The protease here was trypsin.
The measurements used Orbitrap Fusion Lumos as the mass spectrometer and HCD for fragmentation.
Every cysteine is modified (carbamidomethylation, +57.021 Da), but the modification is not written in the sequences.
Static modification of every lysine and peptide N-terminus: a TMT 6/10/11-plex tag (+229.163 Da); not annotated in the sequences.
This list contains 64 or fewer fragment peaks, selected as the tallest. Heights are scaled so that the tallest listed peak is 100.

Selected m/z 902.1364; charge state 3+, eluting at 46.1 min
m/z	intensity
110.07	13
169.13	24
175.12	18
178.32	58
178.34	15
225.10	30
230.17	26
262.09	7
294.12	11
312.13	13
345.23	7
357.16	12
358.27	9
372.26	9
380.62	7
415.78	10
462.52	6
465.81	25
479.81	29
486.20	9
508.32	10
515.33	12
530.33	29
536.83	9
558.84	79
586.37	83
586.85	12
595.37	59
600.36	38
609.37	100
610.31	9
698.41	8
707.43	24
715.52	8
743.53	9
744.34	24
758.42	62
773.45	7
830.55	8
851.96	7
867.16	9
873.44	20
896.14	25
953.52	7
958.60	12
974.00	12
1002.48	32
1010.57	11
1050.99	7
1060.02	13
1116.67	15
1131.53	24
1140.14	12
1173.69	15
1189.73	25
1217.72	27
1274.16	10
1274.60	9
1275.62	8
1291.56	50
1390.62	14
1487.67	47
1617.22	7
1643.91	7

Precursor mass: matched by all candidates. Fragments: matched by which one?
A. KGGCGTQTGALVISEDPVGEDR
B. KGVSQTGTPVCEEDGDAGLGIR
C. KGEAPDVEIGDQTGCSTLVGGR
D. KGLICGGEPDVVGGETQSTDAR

Answer: B
In terms of matched b and y ions, the counts are 2 for A, 27 for B, 1 for C and 1 for D.

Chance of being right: 99%
Labelled peaks: [(175.12, "y1"), (230.17, "intact tag"), (345.23, "y3"), (357.16, "internal PVC"), (372.26, "b3++"), (415.78, "b4++"), (479.81, "b5++"), (486.20, "internal PVCE"), (515.33, "y5"), (530.33, "b6++"), (558.84, "b7++"), (586.37, "y6"), (600.36, "b8-H2O++"), (609.37, "b8++"), (698.41, "b10-H2O++"), (707.43, "b10++"), (715.52, "a3"), (743.53, "b3"), (744.34, "y14++"), (758.42, "y8"), (830.55, "b4"), (851.96, "b12++"), (873.44, "y9"), (896.14, "p-H2O+++"), (958.60, "b5"), (974.00, "b14++"), (1002.48, "y10"), (1050.99, "y21-NH3++"), (1060.02, "b16++"), (1116.67, "b7"), (1131.53, "y11"), (1189.73, "a8"), (1217.72, "b8"), (1291.56, "y12"), (1390.62, "y13"), (1487.67, "y14")]